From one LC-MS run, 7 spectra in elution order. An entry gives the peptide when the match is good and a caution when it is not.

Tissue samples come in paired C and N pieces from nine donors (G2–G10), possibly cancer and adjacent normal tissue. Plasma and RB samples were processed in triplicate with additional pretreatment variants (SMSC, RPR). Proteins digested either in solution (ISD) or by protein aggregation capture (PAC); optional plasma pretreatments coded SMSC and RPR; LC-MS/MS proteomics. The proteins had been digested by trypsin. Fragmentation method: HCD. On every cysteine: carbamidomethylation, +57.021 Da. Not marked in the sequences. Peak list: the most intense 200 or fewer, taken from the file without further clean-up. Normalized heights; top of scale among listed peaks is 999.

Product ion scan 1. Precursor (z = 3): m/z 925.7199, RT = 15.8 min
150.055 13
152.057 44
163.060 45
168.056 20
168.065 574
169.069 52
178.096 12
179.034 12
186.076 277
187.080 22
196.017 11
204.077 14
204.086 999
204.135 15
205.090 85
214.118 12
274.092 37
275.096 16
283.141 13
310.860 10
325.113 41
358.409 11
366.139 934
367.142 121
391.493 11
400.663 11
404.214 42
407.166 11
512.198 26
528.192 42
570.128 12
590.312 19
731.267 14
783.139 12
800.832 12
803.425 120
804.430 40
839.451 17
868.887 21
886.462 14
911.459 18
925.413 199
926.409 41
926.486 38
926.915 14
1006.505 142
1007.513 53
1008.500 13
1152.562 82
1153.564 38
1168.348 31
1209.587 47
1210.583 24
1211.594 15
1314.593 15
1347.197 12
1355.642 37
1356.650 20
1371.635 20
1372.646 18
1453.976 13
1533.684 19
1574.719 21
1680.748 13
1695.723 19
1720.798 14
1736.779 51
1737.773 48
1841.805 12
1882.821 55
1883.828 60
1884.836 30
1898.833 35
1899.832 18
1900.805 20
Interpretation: N[Glycan:HexNAc5Hex5Fuc1]VSVAEGK, 0.90
PTMs: an N-glycan of composition HexNAc5Hex5Fuc1 on N1
Precursor error: +0.2 ppm
Measured neutral mass: 2774.138 Da
Stretches of unproven order: N1-V2, S3-V4, A5-E6, G7-K8
Fragment ions: 168.065 [ox HexNAc-2H2O] | 169.069 [ox HexNAc-2H2O isotope] | 186.076 [ox HexNAc-H2O] | 187.080 [ox HexNAc-H2O isotope] | 204.086 [ox HexNAc] | 204.135 [y(2)] | 205.090 [ox HexNAc isotope] | 214.118 [b(2)] | 283.141 [b(3)-H2O] | 366.139 [ox HexHexNAc] | 367.142 [ox HexHexNAc isotope] | 404.214 [y(4)] | 512.198 [ox HexHexNAcFuc] | 528.192 [ox Hex2HexNAc] | 590.312 [y(6)] | 803.425 [Y0] | 804.430 [Y0 isotope] | 1006.505 [Y1] | 1007.513 [Y1 isotope] | 1152.562 [Y1+Fuc] | 1153.564 [Y1+Fuc isotope] | 1209.587 [Y2] | 1210.583 [Y2 isotope] | 1211.594 [Y2 2nd isotope] | 1355.642 [Y2+Fuc] | 1356.650 [Y2+Fuc isotope] | 1371.635 [Y3] | 1372.646 [Y3 isotope] | 1533.684 [Y4] | 1695.723 [Y5]

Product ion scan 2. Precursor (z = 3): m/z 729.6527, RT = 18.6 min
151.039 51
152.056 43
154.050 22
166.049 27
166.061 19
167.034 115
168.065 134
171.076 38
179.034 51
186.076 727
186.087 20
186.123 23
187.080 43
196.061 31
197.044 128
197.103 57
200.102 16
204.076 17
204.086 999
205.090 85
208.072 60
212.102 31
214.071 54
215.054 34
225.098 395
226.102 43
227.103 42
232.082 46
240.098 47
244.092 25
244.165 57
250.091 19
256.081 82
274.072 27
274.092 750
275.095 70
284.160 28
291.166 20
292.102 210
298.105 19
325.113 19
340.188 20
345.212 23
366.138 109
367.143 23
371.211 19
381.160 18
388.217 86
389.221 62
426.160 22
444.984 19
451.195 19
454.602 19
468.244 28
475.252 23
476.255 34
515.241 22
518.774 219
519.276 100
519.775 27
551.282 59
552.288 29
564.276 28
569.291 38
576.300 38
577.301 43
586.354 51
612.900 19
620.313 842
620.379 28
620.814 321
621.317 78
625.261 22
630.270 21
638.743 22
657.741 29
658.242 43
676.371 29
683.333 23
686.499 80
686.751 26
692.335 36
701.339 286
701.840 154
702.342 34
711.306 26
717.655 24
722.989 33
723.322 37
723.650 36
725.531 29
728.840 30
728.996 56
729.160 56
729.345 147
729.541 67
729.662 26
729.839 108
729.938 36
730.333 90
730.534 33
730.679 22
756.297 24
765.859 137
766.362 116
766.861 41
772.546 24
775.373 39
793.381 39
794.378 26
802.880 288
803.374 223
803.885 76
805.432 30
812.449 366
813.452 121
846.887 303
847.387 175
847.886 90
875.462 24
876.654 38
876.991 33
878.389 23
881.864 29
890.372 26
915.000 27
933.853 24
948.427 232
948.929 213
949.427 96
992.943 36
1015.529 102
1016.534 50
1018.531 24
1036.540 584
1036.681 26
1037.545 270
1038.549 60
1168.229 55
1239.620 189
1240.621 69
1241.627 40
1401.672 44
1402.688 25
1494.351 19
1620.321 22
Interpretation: SHPELQTPK with O-linked sugar of composition HexNAc2Hex1NeuAc2 (+1150.402 Da) (unlocalised), 0.90
Measured neutral mass: 2185.936 Da
Fragment ions: 168.065 [ox HexNAc-2H2O] | 186.076 [ox HexNAc-H2O] | 187.080 [ox HexNAc-H2O isotope] | 197.103 [a(2)] | 204.086 [ox HexNAc] | 205.090 [ox HexNAc isotope] | 225.098 [b(2)] | 226.102 [b(2) isotope] | 227.103 [int(PE)] | 244.165 [y(2)] | 274.092 [ox NeuAc-H2O] | 275.095 [ox NeuAc-H2O isotope] | 292.102 [ox NeuAc] | 340.188 [int(PEL)] | 345.212 [y(3)] | 366.138 [ox HexHexNAc] | 367.143 [ox HexHexNAc isotope] | 451.195 [b(4)] | 468.244 [int(PELQ)] | 475.252 [y(8)++] | 518.774 [Y0++] | 519.276 [Y0++ isotope] | 519.775 [Y0++ 2nd isotope] | 564.276 [b(5)] | 569.291 [int(PELQT)] | 586.354 [y(5)] | 620.313 [Y1++] | 620.814 [Y1++ isotope] | 621.317 [Y1++ 2nd isotope] | 692.335 [b(6)] | 775.373 [b(7)-H2O] | 793.381 [b(7)] | 794.378 [b(7) isotope] | 812.449 [y(7)] | 813.452 [y(7) isotope] | 1036.540 [Y0] | 1037.545 [Y0 isotope] | 1038.549 [Y0 2nd isotope] | 1239.620 [Y1] | 1240.621 [Y1 isotope] | 1241.627 [Y1 2nd isotope]

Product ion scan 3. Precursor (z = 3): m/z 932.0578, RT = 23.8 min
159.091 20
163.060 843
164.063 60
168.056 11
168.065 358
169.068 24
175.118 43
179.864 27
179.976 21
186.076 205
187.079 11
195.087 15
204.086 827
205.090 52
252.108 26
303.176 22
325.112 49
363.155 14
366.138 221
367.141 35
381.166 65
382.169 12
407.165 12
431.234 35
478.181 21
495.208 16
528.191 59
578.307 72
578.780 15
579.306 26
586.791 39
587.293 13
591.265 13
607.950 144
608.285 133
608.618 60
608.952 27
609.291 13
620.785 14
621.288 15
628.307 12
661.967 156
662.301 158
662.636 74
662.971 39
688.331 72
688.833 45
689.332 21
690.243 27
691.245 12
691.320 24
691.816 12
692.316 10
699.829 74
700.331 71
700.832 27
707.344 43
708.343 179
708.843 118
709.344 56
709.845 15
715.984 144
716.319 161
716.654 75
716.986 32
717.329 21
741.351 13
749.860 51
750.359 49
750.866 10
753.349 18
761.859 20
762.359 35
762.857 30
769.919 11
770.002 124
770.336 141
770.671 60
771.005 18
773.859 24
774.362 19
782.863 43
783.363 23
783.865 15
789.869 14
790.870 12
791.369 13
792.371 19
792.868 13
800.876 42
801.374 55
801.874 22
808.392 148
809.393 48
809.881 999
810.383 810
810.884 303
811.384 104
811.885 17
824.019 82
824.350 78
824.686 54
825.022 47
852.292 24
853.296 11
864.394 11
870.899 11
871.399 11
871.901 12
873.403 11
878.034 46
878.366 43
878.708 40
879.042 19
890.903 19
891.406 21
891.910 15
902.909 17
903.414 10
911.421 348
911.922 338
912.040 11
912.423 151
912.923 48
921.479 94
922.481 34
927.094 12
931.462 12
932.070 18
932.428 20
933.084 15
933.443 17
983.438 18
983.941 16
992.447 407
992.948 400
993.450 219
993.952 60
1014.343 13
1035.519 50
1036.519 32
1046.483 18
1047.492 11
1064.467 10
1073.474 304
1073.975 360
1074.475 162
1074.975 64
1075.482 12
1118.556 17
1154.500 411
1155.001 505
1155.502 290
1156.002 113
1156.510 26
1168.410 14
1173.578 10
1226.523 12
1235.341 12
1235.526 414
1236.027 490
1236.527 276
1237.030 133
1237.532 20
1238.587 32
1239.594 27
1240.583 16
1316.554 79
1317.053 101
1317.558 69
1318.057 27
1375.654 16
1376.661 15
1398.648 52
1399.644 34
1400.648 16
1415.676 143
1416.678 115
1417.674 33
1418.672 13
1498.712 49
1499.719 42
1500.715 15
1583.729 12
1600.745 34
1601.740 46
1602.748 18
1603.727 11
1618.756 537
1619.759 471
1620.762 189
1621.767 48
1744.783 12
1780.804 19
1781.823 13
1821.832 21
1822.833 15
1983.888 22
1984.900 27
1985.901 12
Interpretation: WGHN[Glycan:HexNAc2Hex6]ITEFQQR, 0.90
PTMs: an N-glycan of composition HexNAc2Hex6 on N4
Precursor error: +0.6 ppm
Measured neutral mass: 2793.152 Da
Stretches of unproven order: W1-G2
Fragment ions: 159.091 [imm. W] | 168.065 [ox HexNAc-2H2O] | 169.068 [ox HexNAc-2H2O isotope] | 175.118 [y(1)] | 186.076 [ox HexNAc-H2O] | 187.079 [ox HexNAc-H2O isotope] | 195.087 [int(GH)] | 204.086 [ox HexNAc] | 205.090 [ox HexNAc isotope] | 252.108 [int(HN)] | 303.176 [y(2)] | 363.155 [b(3)-H2O] | 366.138 [ox HexHexNAc] | 367.141 [ox HexHexNAc isotope] | 381.166 [b(3)] | 382.169 [b(3) isotope] | 431.234 [y(3)] | 478.181 [b(4)-NH3] | 495.208 [b(4)] | 528.191 [ox Hex2HexNAc] | 578.307 [y(4)] | 579.306 [y(4) isotope] | 586.791 [y(9)++] | 587.293 [y(9)++ isotope] | 591.265 [b(5)-NH3] | 607.950 [Y2+++] | 608.285 [Y2+++ isotope] | 608.618 [Y2+++ 2nd isotope] | 608.952 [Y2+++ 3rd isotope] | 621.288 [b(10)++] | 661.967 [Y3+++] | 662.301 [Y3+++ isotope] | 662.636 [Y3+++ 2nd isotope] | 662.971 [Y3+++ 3rd isotope] | 707.344 [y(5)] | 708.343 [Y0++] | 708.843 [Y0++ isotope] | 709.344 [Y0++ 2nd isotope] | 709.845 [Y0++ 3rd isotope] | 715.984 [Y4+++] | 716.319 [Y4+++ isotope] | 716.654 [Y4+++ 2nd isotope] | 716.986 [Y4+++ 3rd isotope] | 770.002 [Y5+++] | 770.336 [Y5+++ isotope] | 770.671 [Y5+++ 2nd isotope] | 771.005 [Y5+++ 3rd isotope] | 791.369 [y(6)-NH3] | 808.392 [y(6)] | 809.393 [y(6) isotope] | 809.881 [Y1++] | 810.383 [Y1++ isotope] | 810.884 [Y1++ 2nd isotope] | 811.384 [Y1++ 3rd isotope] | 911.421 [Y2++] | 911.922 [Y2++ isotope] | 912.423 [Y2++ 2nd isotope] | 912.923 [Y2++ 3rd isotope] | 921.479 [y(7)] | 922.481 [y(7) isotope] | 992.447 [Y3++] | 992.948 [Y3++ isotope] | 993.450 [Y3++ 2nd isotope] | 993.952 [Y3++ 3rd isotope] | 1035.519 [y(8)] | 1036.519 [y(8) isotope] | 1073.474 [Y4++] | 1073.975 [Y4++ isotope] | 1074.475 [Y4++ 2nd isotope] | 1074.975 [Y4++ 3rd isotope] | 1154.500 [Y5++] | 1155.001 [Y5++ isotope] | 1155.502 [Y5++ 2nd isotope] | 1156.002 [Y5++ 3rd isotope] | 1415.676 [Y0] | 1416.678 [Y0 isotope] | 1417.674 [Y0 2nd isotope] | 1418.672 [Y0 3rd isotope] | 1618.756 [Y1] | 1619.759 [Y1 isotope] | 1620.762 [Y1 2nd isotope] | 1621.767 [Y1 3rd isotope] | 1821.832 [Y2] | 1822.833 [Y2 isotope] | 1983.888 [Y3] | 1984.900 [Y3 isotope] | 1985.901 [Y3 2nd isotope]

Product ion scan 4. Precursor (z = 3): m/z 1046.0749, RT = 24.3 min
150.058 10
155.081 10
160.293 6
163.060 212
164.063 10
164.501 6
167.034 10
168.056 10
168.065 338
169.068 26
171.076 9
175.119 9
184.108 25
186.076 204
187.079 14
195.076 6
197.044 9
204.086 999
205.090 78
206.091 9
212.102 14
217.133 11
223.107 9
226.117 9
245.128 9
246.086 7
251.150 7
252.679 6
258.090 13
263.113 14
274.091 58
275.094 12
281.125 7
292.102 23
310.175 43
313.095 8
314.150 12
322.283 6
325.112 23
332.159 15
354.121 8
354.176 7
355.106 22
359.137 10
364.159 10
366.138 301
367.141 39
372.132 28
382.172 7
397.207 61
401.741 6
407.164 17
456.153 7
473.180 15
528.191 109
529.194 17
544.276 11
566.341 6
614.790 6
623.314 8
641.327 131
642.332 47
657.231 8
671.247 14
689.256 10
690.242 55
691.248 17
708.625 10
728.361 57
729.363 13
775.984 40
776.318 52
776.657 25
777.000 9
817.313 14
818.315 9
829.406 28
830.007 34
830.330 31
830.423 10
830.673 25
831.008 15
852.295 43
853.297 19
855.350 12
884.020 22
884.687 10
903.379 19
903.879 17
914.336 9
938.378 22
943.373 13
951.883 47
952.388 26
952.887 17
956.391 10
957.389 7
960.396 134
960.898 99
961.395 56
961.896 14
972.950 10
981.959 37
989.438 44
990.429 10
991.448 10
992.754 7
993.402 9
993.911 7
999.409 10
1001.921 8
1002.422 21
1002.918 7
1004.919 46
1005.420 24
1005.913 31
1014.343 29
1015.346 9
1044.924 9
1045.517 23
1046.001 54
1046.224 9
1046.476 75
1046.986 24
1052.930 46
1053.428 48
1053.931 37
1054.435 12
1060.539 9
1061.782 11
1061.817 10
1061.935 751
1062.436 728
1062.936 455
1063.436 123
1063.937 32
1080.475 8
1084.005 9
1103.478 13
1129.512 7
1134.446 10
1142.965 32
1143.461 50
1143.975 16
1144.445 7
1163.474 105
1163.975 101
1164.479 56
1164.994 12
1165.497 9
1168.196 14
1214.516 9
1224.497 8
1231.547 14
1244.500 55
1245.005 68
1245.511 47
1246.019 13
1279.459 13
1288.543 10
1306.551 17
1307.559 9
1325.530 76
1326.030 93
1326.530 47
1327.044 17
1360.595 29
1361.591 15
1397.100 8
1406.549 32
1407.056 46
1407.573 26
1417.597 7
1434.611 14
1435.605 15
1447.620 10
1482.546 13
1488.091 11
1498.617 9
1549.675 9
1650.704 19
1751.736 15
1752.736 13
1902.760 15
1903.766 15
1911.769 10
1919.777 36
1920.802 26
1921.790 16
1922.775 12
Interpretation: NPCTSEQNCTSPFSYK carrying about 1216 Da of N-glycan of unsettled composition, 0.90
Measured neutral mass: 3135.203 Da
Fragment ions: 168.065 [ox HexNAc-2H2O] | 169.068 [ox HexNAc-2H2O isotope] | 184.108 [a(2)] | 186.076 [ox HexNAc-H2O] | 187.079 [ox HexNAc-H2O isotope] | 204.086 [ox HexNAc] | 205.090 [ox HexNAc isotope] | 206.091 [ox HexNAc 2nd isotope] | 212.102 [b(2)] | 217.133 [int(PF-CO)] | 245.128 [int(PF)] | 258.090 [int(PC)] | 310.175 [y(2)] | 314.150 [int(SPF-H2O)] | 332.159 [int(SPF)] | 355.106 [b(3)-NH3] | 359.137 [int(PCT)] | 366.138 [ox HexHexNAc] | 367.141 [ox HexHexNAc isotope] | 372.132 [b(3)] | 397.207 [y(3)] | 473.180 [b(4)] | 528.191 [ox Hex2HexNAc] | 529.194 [ox Hex2HexNAc isotope] | 544.276 [y(4)] | 641.327 [y(5)] | 642.332 [y(5) isotope] | 671.247 [b(6)-H2O] | 689.256 [b(6)] | 728.361 [y(6)] | 729.363 [y(6) isotope] | 775.984 [Y2+++] | 776.318 [Y2+++ isotope] | 776.657 [Y2+++ 2nd isotope] | 817.313 [b(7)] | 818.315 [b(7) isotope] | 829.406 [y(7)] | 830.007 [Y3+++] | 884.020 [Y4+++] | 903.379 [y(15)++] | 903.879 [y(15)++ isotope] | 960.396 [Y0++] | 960.898 [Y0++ isotope] | 961.395 [Y0++ 2nd isotope] | 961.896 [Y0++ 3rd isotope] | 989.438 [y(8)] | 1061.935 [Y1++] | 1062.436 [Y1++ isotope] | 1062.936 [Y1++ 2nd isotope] | 1063.436 [Y1++ 3rd isotope] | 1103.478 [y(9)] | 1163.474 [Y2++] | 1163.975 [Y2++ isotope] | 1164.479 [Y2++ 2nd isotope] | 1231.547 [y(10)] | 1244.500 [Y3++] | 1245.005 [Y3++ isotope] | 1245.511 [Y3++ 2nd isotope] | 1246.019 [Y3++ 3rd isotope] | 1279.459 [b(11)] | 1325.530 [Y4++] | 1326.030 [Y4++ isotope] | 1326.530 [Y4++ 2nd isotope] | 1360.595 [y(11)] | 1361.591 [y(11) isotope] | 1406.549 [Y5++] | 1407.056 [Y5++ isotope] | 1447.620 [y(12)] | 1919.777 [Y0]

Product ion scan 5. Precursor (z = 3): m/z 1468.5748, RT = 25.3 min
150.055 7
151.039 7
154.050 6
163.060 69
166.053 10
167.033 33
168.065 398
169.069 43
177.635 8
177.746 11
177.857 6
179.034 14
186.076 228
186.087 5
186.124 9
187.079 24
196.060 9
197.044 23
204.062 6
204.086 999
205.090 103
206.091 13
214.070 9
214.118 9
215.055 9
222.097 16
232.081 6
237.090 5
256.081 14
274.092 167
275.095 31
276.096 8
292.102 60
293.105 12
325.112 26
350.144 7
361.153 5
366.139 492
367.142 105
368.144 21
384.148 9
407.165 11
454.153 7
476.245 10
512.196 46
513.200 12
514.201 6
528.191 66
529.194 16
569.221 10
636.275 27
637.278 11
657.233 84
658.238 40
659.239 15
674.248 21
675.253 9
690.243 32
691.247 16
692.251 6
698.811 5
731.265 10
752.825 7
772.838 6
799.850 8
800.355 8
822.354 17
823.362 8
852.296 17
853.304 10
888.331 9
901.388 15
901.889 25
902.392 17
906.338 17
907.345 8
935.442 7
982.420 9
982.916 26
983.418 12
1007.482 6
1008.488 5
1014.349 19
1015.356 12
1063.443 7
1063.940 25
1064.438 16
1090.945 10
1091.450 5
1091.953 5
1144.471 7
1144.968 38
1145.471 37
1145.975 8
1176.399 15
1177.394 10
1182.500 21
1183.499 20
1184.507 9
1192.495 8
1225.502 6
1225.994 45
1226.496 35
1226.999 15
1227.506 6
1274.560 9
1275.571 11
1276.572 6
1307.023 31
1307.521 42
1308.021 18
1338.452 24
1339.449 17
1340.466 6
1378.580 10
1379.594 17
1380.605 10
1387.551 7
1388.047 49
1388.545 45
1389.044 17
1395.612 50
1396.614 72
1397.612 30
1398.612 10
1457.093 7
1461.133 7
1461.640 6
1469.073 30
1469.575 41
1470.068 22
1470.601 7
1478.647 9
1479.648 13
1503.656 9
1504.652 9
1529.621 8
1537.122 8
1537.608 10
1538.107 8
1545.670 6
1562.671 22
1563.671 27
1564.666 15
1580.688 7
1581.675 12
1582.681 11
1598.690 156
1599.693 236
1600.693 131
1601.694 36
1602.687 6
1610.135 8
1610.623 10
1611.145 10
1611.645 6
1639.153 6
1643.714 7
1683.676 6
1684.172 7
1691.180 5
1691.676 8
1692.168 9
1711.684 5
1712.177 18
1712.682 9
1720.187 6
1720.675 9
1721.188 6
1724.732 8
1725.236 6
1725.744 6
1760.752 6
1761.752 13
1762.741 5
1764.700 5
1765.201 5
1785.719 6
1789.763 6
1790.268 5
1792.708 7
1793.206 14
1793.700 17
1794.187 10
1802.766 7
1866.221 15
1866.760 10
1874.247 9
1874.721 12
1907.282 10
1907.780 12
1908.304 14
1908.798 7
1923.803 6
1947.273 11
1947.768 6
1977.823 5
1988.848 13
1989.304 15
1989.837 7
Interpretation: NVSCLWCNTNK, glycosylated (about 3008 Da of glycan, composition uncertain), 0.90
Measured neutral mass: 4402.703 Da
Fragment ions: 168.065 [ox HexNAc-2H2O] | 169.069 [ox HexNAc-2H2O isotope] | 186.076 [ox HexNAc-H2O] | 187.079 [ox HexNAc-H2O isotope] | 204.086 [ox HexNAc] | 205.090 [ox HexNAc isotope] | 206.091 [ox HexNAc 2nd isotope] | 274.092 [ox NeuAc-H2O] | 275.095 [ox NeuAc-H2O isotope] | 276.096 [ox NeuAc-H2O 2nd isotope] | 292.102 [ox NeuAc] | 293.105 [ox NeuAc isotope] | 361.153 [int(SCL)] | 366.139 [ox HexHexNAc] | 367.142 [ox HexHexNAc isotope] | 368.144 [ox HexHexNAc 2nd isotope] | 512.196 [ox HexHexNAcFuc] | 513.200 [ox HexHexNAcFuc isotope] | 514.201 [ox HexHexNAcFuc 2nd isotope] | 528.191 [ox Hex2HexNAc] | 529.194 [ox Hex2HexNAc isotope] | 636.275 [y(5)] | 637.278 [y(5) isotope] | 657.233 [ox HexHexNAcNeuAc] | 658.238 [ox HexHexNAcNeuAc isotope] | 659.239 [ox HexHexNAcNeuAc 2nd isotope] | 822.354 [y(6)] | 823.362 [y(6) isotope] | 901.388 [Y2++] | 901.889 [Y2++ isotope] | 902.392 [Y2++ 2nd isotope] | 1182.500 [y(9)] | 1183.499 [y(9) isotope] | 1184.507 [y(9) 2nd isotope] | 1395.612 [Y0] | 1396.614 [Y0 isotope] | 1397.612 [Y0 2nd isotope] | 1398.612 [Y0 3rd isotope] | 1598.690 [Y1] | 1599.693 [Y1 isotope] | 1600.693 [Y1 2nd isotope] | 1601.694 [Y1 3rd isotope]

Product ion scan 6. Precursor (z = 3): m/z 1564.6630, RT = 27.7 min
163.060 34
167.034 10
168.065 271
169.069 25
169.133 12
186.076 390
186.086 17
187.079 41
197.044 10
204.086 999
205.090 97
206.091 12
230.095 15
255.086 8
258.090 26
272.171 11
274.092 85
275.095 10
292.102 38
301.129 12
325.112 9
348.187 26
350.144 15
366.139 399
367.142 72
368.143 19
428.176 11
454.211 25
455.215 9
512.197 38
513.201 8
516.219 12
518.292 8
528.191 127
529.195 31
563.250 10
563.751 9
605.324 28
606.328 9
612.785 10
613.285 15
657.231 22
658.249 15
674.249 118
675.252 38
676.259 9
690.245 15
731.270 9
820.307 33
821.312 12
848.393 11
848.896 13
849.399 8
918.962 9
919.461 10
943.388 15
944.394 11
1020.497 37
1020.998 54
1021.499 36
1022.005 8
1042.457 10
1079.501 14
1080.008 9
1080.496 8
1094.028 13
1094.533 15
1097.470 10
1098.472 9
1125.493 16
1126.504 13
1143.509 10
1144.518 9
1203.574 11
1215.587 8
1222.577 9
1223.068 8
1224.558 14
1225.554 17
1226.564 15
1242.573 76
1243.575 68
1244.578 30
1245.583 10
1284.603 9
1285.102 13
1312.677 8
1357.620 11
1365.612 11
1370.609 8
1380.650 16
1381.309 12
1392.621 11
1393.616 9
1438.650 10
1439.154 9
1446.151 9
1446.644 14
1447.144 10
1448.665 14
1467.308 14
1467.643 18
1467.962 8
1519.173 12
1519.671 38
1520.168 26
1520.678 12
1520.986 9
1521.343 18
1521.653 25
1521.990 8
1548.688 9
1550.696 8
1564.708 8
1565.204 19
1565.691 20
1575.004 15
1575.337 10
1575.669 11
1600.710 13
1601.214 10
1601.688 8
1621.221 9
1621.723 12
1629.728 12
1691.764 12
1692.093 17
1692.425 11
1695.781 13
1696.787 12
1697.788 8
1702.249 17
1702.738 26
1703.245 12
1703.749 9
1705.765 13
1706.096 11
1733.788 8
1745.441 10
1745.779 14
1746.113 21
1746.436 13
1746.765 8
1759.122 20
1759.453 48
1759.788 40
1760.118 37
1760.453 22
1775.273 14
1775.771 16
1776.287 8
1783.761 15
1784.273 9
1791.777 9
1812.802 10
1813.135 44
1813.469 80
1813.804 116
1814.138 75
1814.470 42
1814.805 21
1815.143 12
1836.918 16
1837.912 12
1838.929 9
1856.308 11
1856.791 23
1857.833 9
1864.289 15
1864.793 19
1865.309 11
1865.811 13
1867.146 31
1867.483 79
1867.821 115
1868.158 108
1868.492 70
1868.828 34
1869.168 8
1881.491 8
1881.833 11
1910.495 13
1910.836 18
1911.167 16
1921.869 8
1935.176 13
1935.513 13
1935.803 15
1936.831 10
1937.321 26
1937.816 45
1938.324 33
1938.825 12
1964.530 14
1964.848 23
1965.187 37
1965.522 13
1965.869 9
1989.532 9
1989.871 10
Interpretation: no peptide assigned
Measured neutral mass: 4690.967 Da

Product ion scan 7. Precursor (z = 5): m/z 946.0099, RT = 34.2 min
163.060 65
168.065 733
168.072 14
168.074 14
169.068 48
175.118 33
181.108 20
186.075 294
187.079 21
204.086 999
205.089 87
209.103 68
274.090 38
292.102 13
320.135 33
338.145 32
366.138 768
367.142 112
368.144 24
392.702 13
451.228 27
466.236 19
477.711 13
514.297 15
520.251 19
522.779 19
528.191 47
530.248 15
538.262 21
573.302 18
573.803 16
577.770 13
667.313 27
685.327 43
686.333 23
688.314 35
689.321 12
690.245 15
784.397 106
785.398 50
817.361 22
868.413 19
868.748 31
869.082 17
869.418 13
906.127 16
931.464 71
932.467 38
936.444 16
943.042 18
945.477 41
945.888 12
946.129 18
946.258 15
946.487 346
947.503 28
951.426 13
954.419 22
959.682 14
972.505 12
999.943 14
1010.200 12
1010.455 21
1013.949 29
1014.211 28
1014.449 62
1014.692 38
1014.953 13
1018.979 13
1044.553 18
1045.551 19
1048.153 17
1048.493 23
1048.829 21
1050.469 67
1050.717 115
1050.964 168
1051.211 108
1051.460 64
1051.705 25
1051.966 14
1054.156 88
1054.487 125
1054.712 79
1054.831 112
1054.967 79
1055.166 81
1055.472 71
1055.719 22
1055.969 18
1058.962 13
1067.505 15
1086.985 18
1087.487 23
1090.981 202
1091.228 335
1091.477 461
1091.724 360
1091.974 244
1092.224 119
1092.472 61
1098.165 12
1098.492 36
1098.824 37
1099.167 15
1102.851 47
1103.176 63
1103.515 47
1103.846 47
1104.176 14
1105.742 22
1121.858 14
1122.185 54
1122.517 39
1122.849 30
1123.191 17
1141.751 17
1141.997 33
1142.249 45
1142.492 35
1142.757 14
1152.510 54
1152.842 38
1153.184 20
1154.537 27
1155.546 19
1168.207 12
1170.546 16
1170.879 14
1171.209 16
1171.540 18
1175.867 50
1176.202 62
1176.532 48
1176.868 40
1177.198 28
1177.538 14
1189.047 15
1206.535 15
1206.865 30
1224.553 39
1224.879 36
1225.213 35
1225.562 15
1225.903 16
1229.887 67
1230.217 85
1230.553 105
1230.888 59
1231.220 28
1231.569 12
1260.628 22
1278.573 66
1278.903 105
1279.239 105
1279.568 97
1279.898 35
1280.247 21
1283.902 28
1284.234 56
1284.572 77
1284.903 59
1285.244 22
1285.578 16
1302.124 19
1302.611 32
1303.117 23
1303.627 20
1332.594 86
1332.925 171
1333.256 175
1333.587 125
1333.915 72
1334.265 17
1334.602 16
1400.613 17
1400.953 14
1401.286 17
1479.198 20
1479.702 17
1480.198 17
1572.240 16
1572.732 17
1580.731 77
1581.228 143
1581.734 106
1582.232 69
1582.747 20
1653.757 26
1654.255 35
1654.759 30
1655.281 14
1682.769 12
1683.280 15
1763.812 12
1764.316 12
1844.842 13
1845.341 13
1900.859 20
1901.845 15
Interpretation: HAELSFVFLTDGVTGNDSLHESAHSMR with an N-glycan of about 1769 Da, composition not settled, 0.90
Measured neutral mass: 4725.013 Da
Fragment ions: 168.065 [ox HexNAc-2H2O] | 169.068 [ox HexNAc-2H2O isotope] | 175.118 [y(1)] | 181.108 [a(2)] | 186.075 [ox HexNAc-H2O] | 187.079 [ox HexNAc-H2O isotope] | 204.086 [ox HexNAc] | 205.089 [ox HexNAc isotope] | 209.103 [b(2)] | 320.135 [b(3)-H2O] | 338.145 [b(3)] | 366.138 [ox HexHexNAc] | 367.142 [ox HexHexNAc isotope] | 368.144 [ox HexHexNAc 2nd isotope] | 392.702 [b(7)++] | 451.228 [b(4)] | 466.236 [b(8)++] | 477.711 [y(8)++] | 520.251 [b(5)-H2O] | 522.779 [b(9)++] | 528.191 [ox Hex2HexNAc] | 530.248 [y(4)] | 538.262 [b(5)] | 573.302 [b(10)++] | 573.803 [b(10)++ isotope] | 577.770 [y(10)++] | 667.313 [b(6)-H2O] | 685.327 [b(6)] | 686.333 [b(6) isotope] | 688.314 [y(6)] | 689.321 [y(6) isotope] | 784.397 [b(7)] | 785.398 [b(7) isotope] | 817.361 [y(7)] | 931.464 [b(8)] | 932.467 [b(8) isotope] | 954.419 [y(8)] | 1044.553 [b(9)] | 1045.551 [b(9) isotope] | 1050.469 [y(9)-NH3] | 1054.156 [Y1+++] | 1054.487 [Y1+++ isotope] | 1054.831 [Y1+++ 2nd isotope] | 1055.166 [Y1+++ 3rd isotope] | 1067.505 [y(9)] | 1102.851 [Y1+Fuc+++] | 1103.176 [Y1+Fuc+++ isotope] | 1103.515 [Y1+Fuc+++ 2nd isotope] | 1103.846 [Y1+Fuc+++ 3rd isotope] | 1121.858 [Y2+++] | 1122.185 [Y2+++ isotope] | 1122.517 [Y2+++ 2nd isotope] | 1122.849 [Y2+++ 3rd isotope] | 1154.537 [y(10)] | 1155.546 [y(10) isotope] | 1170.546 [b(22)-NH3++] | 1175.867 [Y3+++] | 1176.202 [Y3+++ isotope] | 1176.532 [Y3+++ 2nd isotope] | 1176.868 [Y3+++ 3rd isotope] | 1229.887 [Y4+++] | 1230.217 [Y4+++ isotope] | 1230.553 [Y4+++ 2nd isotope] | 1230.888 [Y4+++ 3rd isotope] | 1260.628 [b(11)] | 1283.902 [Y5+++] | 1284.234 [Y5+++ isotope] | 1284.572 [Y5+++ 2nd isotope] | 1284.903 [Y5+++ 3rd isotope] | 1302.124 [y(24)-NH3++] | 1479.198 [Y0++] | 1479.702 [Y0++ isotope] | 1480.198 [Y0++ 2nd isotope] | 1580.731 [Y1++] | 1581.228 [Y1++ isotope] | 1581.734 [Y1++ 2nd isotope] | 1582.232 [Y1++ 3rd isotope] | 1653.757 [Y1+Fuc++] | 1654.255 [Y1+Fuc++ isotope] | 1654.759 [Y1+Fuc++ 2nd isotope]